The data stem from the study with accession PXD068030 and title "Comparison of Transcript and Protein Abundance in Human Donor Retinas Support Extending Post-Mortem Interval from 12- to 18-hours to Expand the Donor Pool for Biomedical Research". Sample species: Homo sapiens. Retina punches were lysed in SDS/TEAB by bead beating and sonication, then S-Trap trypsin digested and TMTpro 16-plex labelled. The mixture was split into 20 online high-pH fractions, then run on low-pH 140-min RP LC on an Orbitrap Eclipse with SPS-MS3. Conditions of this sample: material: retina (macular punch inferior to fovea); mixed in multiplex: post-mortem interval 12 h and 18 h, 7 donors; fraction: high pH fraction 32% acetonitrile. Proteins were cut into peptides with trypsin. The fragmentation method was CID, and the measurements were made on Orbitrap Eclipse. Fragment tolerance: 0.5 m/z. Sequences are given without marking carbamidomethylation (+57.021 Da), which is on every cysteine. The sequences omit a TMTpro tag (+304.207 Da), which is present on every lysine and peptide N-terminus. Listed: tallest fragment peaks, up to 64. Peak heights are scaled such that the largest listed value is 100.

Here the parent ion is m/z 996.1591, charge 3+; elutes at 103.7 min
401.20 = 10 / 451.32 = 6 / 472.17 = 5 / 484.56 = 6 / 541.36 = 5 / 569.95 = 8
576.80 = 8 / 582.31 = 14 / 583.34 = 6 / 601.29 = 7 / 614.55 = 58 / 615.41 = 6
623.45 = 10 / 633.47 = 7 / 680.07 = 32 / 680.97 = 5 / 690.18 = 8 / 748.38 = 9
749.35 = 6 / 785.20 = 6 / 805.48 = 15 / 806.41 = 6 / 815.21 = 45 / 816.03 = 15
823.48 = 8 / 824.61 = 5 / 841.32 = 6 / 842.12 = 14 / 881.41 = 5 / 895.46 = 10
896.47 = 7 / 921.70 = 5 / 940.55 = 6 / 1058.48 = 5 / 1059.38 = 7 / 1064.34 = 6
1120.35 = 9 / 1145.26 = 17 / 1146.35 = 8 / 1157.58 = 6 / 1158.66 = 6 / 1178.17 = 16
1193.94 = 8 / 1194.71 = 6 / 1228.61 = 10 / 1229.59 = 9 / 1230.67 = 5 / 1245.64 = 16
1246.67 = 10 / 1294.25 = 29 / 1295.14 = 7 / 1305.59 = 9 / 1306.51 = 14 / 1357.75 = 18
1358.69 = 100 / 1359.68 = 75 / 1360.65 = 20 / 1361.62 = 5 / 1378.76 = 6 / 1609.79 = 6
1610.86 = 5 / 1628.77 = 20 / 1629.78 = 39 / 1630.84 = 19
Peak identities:
401.20,y3
472.17,y4
582.31,b2
601.29,y5
623.45,b9++
680.07,b10++
748.38,y6
805.48,b5-H2O
815.21,y13++
823.48,b5
824.61,b5 isotope
895.46,y7
896.47,y7 isotope
921.70,b14++
1058.48,y8
1120.35,b17++
1157.58,b8-NH3
1193.94,b18++ or y21-H2O++
1228.61,b9-NH3
1229.59,b9-NH3 isotope
1245.64,b9
1246.67,b9 isotope
1305.59,y10
1358.69,b10
1359.68,b10 isotope
1628.77,y13
Best hit: YNPGSYSTAIPLLCSYFFEAEPR [confident]
Formula: C132[13C]7H201N29[15N]2O40S
Calculated mass: 2985.4543 Da
Error: +0.4 ppm
Share of listed intensity explained: 52%
Bond coverage: 12 of 22
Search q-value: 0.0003
From protein: Retinol-binding protein 3 (RBP3, P10745)
Protein positions: 784-806
Protein's organism: Homo sapiens